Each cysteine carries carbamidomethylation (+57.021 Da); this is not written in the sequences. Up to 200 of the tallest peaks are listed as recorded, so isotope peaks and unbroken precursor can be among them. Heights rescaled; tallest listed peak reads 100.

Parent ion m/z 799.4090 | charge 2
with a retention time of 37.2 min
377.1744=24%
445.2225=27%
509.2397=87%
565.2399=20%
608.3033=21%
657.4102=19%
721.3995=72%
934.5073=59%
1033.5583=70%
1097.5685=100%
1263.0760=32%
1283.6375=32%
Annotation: [(509.24, "y4"), (608.30, "y5 +V"), (721.40, "y6 +L"), (934.51, "y8 +NV"), (1097.57, "y9 +Y"), (1283.64, "y10 +W"), (565.24, "internal NTWY")]
Ranked matches: {"VNTWYNVLVSM(+15.99)QK": "high, 99%"}
Modifications: oxidation on M11
Molecular formula: C72H112N18O21S
Monoisotopic mass: 1596.7970 Da
Matched intensity: 69%
Cleavages seen: 6 of 12
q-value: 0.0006
Neutral mass: 1596.803 Da
Order not shown by the fragments: V1-T3, N6-V7, S10-K13

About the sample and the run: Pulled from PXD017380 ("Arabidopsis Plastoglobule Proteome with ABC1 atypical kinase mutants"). The sample comes from Arabidopsis thaliana. Sample conditions: strain: Col-0; time: 2.5 weeks growth; medium: soil, 16 hour photoperiod. Protease for the digest: trypsin. Note that the instrument was Q Exactive.